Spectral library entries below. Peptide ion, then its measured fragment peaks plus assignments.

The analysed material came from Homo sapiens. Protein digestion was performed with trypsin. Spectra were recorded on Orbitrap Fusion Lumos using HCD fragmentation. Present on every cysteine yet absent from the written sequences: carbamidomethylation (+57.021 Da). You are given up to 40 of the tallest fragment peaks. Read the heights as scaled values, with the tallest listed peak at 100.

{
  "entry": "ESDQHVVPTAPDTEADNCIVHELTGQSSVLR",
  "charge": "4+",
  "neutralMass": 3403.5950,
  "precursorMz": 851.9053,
  "peaks": [[178.281, 14.7], [181.097, 13.5], [213.087, 25.2, "internal PD"], [252.134, 9.2], [314.134, 13.5, "internal PDT"], [443.176, 11.3, "internal PDTE"], [521.249, 9.7], [597.226, 15.2, "b5"], [613.828, 11.8, "y11++"], [652.289, 9.8], [663.358, 9.9, "y12++"], [678.284, 15.3, "b6-H2O"], [696.294, 37.5, "b6"], [746.415, 19.3, "y7"], [771.884, 11.2], [775.036, 28.3], [777.352, 35.5, "b7-H2O"], [781.040, 63.4, "y21+++"], [795.362, 100.0, "b7"], [804.719, 9.4, "y22+++"], [847.462, 28.8, "y8"], [856.939, 20.8, "y15++"], [870.751, 9.5, "y24+++"], [914.454, 30.0, "y16++"], [949.972, 48.0, "y17++"], [960.547, 20.2, "y9"], [975.452, 14.6, "b9-H2O"], [993.462, 12.5, "b9"], [1014.493, 28.3, "y18++"], [1046.489, 24.8, "b10-H2O"], [1064.499, 59.5, "b10"], [1065.017, 38.8, "y19++"], [1065.510, 60.9, "y19++ isotope"], [1089.588, 23.0, "y10"], [1113.524, 9.4, "y20-H2O++"], [1122.530, 29.6, "y20++"], [1162.053, 12.8, "y21-H2O++"], [1171.055, 70.3, "y21++"], [1226.647, 32.0, "y11"], [1325.711, 14.3, "y12"]]
}
Conf.: very strong, 99%

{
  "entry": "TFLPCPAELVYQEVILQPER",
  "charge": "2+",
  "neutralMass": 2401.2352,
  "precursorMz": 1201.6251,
  "peaks": [[178.280, 51.5], [221.129, 34.4, "a2"], [230.096, 18.8, "internal PC-CO"], [249.124, 41.7, "b2"], [258.091, 50.1, "internal PC"], [298.140, 10.6, "internal PAE"], [362.208, 11.4, "b3"], [371.174, 8.0, "internal LPC"], [401.215, 49.0, "y3"], [411.224, 15.3, "internal PAEL"], [426.181, 8.7, "internal PCPA"], [510.293, 8.9, "internal PAELV"], [529.274, 18.5, "y4"], [555.224, 13.1, "internal PCPAE"], [599.354, 23.7], [640.315, 8.0], [642.360, 25.8, "y5"], [668.309, 18.4, "internal PCPAEL"], [739.383, 11.1], [755.441, 26.3, "y6"], [757.391, 11.3], [767.376, 18.6], [771.408, 9.6], [854.514, 11.5, "y7"], [892.486, 14.6, "y15++"], [933.526, 7.9], [983.556, 17.7, "y8"], [1021.028, 41.1, "y17++"], [1034.602, 62.9], [1077.567, 17.4, "y18++"], [1111.611, 28.5, "y9"], [1165.643, 15.4], [1274.676, 88.4, "y10"], [1373.745, 43.8, "y11"], [1486.828, 36.8, "y12"], [1531.868, 43.9], [1615.868, 18.7, "y13"], [1686.907, 7.9, "y14"], [1783.961, 100.0, "y15"], [1943.992, 11.4, "y16"]]
}
Conf.: very strong, 99%

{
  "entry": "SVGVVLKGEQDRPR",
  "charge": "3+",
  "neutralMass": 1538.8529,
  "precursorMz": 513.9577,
  "peaks": [[120.081, 52.6], [129.102, 19.0], [133.061, 10.1], [136.075, 7.3], [155.081, 6.6], [159.112, 40.6, "a2"], [172.108, 6.7], [175.119, 24.8, "y1"], [176.106, 9.0], [178.283, 25.9], [187.107, 9.5, "b2"], [221.128, 14.2], [244.092, 12.2], [244.129, 6.8, "b3"], [246.156, 36.0], [249.124, 8.4], [347.167, 15.3], [360.175, 11.6], [416.717, 55.0], [418.204, 21.4], [420.246, 16.6], [428.273, 6.6, "y3"], [451.925, 12.8, "y12+++"], [467.240, 60.8], [472.233, 9.0], [484.768, 11.9], [493.259, 8.1, "y8++"], [505.235, 7.9], [549.290, 12.3], [549.803, 21.4, "y9++"], [587.278, 11.9], [592.267, 12.1], [599.338, 29.2, "y10++"], [613.810, 21.1], [648.872, 8.5, "y11++"], [649.328, 71.2], [663.854, 9.1], [677.383, 100.0, "y12++"], [688.324, 16.9], [704.844, 7.3]]
}
Conf.: very strong, 99%